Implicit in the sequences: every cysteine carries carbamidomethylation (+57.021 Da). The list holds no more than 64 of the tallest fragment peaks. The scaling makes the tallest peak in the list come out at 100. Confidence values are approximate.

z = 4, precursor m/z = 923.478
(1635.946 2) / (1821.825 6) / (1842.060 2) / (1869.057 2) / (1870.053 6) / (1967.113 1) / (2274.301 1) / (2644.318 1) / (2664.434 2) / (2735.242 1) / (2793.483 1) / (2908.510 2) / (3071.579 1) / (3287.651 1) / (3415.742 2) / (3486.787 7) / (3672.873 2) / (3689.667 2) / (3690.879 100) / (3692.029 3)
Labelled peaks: 1635.946 b14 | 1821.825 y16 | 1842.060 a16 | 1870.053 b16 | 1967.113 b17 | 2274.301 b20 | 2644.318 y23 | 2664.434 b24 | 2793.483 b25 | 2908.510 b26 | 3071.579 b27 | 3287.651 b29 | 3415.742 b30 | 3486.787 b31 | 3690.879 precursor
Possible sequences:
  VIGRDMVIYPKLIHPHPPPISSSEEDYTDKAW | very likely, 90%
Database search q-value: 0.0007

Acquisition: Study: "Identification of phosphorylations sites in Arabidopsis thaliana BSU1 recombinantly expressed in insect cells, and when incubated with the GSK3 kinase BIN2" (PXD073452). The sample is from Arabidopsis thaliana. Cleaved with chymotrypsin.